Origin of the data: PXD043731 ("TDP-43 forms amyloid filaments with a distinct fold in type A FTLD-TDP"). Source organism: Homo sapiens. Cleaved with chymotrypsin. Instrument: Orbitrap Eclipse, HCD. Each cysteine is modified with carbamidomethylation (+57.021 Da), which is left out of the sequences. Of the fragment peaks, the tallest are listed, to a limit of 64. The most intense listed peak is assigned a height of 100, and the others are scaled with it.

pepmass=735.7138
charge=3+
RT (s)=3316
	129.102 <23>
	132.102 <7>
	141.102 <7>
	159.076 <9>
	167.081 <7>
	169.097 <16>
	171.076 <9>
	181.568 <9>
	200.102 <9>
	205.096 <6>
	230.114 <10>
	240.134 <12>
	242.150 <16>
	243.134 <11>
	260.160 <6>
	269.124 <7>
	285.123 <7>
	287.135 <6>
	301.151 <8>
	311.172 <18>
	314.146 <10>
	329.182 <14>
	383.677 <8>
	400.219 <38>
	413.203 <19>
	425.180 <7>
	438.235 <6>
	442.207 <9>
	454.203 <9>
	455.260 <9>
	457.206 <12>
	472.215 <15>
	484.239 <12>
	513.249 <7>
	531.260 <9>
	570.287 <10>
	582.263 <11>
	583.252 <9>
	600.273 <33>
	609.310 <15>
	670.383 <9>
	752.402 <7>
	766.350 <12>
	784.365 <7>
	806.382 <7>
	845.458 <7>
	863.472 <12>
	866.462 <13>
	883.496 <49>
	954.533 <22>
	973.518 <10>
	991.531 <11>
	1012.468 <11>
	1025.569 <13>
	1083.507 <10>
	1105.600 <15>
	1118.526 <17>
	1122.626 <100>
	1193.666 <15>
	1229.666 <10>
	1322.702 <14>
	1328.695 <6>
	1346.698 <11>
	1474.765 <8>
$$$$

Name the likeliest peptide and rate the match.
SAQGGAQPSVEAPAAPRPTATQL
ID confidence: confident
Other candidates: none

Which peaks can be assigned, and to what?
1122.626,y11
883.496,y8
600.273,b7
954.533,y9
413.203,PSVE internal
311.172,APAA internal
242.150,y2-H2O
169.097,AP internal
1105.600,y11-NH3
1193.666,y12
472.215,b6
1322.702,y13
1025.569,y10
866.462,y8-NH3
484.239,PSVEA internal
766.350,b9-H2O
240.134,APA internal
1012.468,b11
243.134,y2-NH3
582.263,b7-H2O
1083.507,b12
314.146,AQGG internal
230.114,TQ internal
200.102,AQ internal
583.252,b7-NH3
454.203,b6-H2O
159.076,b2
301.151,ATQ internal
141.102,AP-CO internal
132.102,y1
269.124,b3-H2O
784.365,b9
287.135,b3
260.160,y2

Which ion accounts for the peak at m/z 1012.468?
Identity of m/z 1012.468: b11 - the first 11 residues (SAQGGAQPSVE), charge 1+.

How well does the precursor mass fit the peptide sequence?
Calculation gives m/z 735.7135, hence an error of +0.5 ppm.

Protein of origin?
Mitochondrial glutamate carrier 1 (SLC25A22, Q9H936), residues 151 to 173.

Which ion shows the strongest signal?
Assignment for m/z 1122.626: y11, i.e. the last 11 residues (PAAPRPTATQL), charge 1+.